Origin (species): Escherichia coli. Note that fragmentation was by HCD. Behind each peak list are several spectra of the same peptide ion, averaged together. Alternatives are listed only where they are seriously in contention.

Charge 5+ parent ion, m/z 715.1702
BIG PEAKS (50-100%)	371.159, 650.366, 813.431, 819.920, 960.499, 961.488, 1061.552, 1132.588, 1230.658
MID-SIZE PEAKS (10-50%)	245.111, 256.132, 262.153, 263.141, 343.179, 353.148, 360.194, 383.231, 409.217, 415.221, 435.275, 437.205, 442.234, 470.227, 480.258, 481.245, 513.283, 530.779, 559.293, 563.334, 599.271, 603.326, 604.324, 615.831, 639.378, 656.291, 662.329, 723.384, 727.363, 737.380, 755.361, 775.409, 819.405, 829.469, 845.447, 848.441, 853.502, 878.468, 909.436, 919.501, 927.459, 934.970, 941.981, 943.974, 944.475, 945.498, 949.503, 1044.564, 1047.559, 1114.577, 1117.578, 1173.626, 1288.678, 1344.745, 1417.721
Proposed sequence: GWVPDGAIHAIADVLGIPASDVEGVATFYSQIFR (90%)
Mods: none
Explained intensity: 50%
From protein: NADH-quinone oxidoreductase subunit E (nuoE, P0AFD1)
Protein positions: 48-81
Stretches of unproven order: G1-V3, P4-I11, A12-I17, P18-V22, G24-V25, I32-R34
What each peak is: [(435.275, "y3"), (563.334, "y4"), (650.366, "y5"), (813.431, "y6"), (960.499, "y7"), (1061.552, "y8"), (1132.588, "y9"), (1288.678, "y11"), (1417.721, "y12"), (943.974, "y17(2+)"), (343.179, "b3"), (1117.578, "b11"), (559.293, "b11(2+)"), (1114.577, "y9-H2O"), (934.970, "y17-H2O(2+)"), (256.132, "internal-PAS"), (371.159, "internal-PASD"), (470.227, "internal-PASDV"), (599.271, "internal-PASDVE"), (944.475, "y17(2+) 13C"), (961.488, "y7 13C")]